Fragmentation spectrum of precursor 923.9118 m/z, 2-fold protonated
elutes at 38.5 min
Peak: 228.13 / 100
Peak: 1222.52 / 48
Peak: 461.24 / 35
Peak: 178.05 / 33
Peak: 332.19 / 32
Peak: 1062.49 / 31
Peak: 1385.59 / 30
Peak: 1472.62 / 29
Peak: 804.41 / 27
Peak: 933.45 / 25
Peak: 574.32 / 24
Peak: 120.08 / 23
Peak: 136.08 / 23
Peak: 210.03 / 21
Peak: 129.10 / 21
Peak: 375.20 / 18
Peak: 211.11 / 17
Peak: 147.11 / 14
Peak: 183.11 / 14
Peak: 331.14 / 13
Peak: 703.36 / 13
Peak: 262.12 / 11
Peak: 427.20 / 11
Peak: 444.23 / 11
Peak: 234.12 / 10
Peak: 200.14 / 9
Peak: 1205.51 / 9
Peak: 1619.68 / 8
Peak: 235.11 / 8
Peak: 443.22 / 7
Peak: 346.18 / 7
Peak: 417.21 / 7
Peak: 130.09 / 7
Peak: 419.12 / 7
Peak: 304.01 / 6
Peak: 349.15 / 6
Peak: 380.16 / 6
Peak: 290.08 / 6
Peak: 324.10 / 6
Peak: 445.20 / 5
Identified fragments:
Imm-F 120.08
y1-H2O 129.10
y1-NH3 130.09
Imm-Y 136.08
y1 147.11
a2 200.14
b2-NH3 211.11
b2 228.13
NF-CO internal 234.12
FS internal 235.11
NF internal 262.12
C(+57.02)E internal 290.08
YC(+57.02) internal 324.10
NFS-H2O internal 331.14
y3 332.19
NFS internal 349.15
b3 375.20
C(+57.02)EE internal 419.12
y4-H2O 443.22
b4-H2O 444.23
y4 461.24
y5 574.32
y6 703.36
y7 804.41
y8 933.45
y9 1062.49
y10-NH3 1205.51
y10 1222.52
y11 1385.59
y12 1472.62
y13 1619.68
Best match: LNFSYC(+57.02)EETEIEGQK [99%]
Chemical formula: C79H119N19O30S; Calculated monoisotopic mass: 1845.8091 Da; Intensity explained: 85%; Cleavages seen: 12 of 14; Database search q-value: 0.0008; From protein: Wee1-like protein kinase 2 (WEE2, P0C1S8); Taxon: Homo sapiens

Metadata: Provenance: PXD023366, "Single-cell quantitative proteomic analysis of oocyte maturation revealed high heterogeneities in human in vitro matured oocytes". Sample origin: Homo sapiens. The sample: material: oocyte (single cell); time: metaphase II; treatment: in vitro maturation. Protein cleavage by trypsin. Note that the data were acquired on Q Exactive HF with HCD fragmentation.